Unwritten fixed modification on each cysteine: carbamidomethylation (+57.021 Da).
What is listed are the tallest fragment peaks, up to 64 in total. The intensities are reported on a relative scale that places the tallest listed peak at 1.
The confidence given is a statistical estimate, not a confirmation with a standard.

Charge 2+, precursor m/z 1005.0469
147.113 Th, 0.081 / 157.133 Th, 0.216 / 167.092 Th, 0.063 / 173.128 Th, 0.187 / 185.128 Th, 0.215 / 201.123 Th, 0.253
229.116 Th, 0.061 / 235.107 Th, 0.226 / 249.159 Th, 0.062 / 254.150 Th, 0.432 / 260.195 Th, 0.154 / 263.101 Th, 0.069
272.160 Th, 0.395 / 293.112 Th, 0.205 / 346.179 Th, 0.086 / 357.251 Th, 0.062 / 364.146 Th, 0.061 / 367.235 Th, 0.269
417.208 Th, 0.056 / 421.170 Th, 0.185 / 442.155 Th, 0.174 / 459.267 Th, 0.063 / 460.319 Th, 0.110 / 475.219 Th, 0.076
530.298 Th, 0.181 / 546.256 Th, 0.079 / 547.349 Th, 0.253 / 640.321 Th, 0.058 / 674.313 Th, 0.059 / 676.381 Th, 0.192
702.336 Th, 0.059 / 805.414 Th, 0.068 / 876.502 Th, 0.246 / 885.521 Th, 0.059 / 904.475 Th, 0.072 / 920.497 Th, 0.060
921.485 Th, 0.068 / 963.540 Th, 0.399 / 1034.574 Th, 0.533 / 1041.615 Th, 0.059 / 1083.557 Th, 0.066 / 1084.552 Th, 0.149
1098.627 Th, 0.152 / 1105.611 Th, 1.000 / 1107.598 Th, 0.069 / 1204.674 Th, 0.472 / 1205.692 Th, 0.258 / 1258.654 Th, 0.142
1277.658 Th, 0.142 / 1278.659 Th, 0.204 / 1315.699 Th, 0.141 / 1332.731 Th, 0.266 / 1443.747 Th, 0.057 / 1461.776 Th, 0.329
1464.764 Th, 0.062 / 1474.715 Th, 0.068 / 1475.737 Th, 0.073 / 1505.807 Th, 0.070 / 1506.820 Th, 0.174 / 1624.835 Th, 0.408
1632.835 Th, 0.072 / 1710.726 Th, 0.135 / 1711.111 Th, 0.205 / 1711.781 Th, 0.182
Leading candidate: AISIYEQVAASSLESSLLK
P(correct): 0.99
Precursor error: +3.2 ppm; Intensity explained: 66%; Source protein: Alpha-soluble NSF attachment protein (alphaSnap, Q23983); Position in protein: 179-197; Taxon: Drosophila melanogaster; Precursor neutral mass: 2008.079 Da; Order taken from the database: A1-I2, S12-L13, S16-L17
Labelled peaks: y(1) at 147.11, y(2) at 260.20, y(4) at 460.32, y(5) at 547.35, y(6) at 676.38, y(8) at 876.50, y(9) at 963.54, y(10) at 1034.57, y(11) at 1105.61, y(12) at 1204.67, y(13) at 1332.73, y(14) at 1461.78, y(15) at 1624.84, b(2) at 185.13, b(3) at 272.16, b(7) at 805.41, b(8) at 904.48, y(14)-H2O at 1443.75, b(3)-H2O at 254.15, b(4)-H2O at 367.24, b(5)-H2O at 530.30, b(13)-H2O at 1315.70, a(2) at 157.13, IS-CO internal at 173.13, IS internal at 201.12, YE internal at 293.11, YEQ internal at 421.17

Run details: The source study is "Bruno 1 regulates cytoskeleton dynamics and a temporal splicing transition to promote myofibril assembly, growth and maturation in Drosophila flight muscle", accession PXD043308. This one is from Drosophila melanogaster. Sample details: material: flight muscle. Cleaved with trypsin. Spectra from Q Exactive HF, fragmentation method HCD.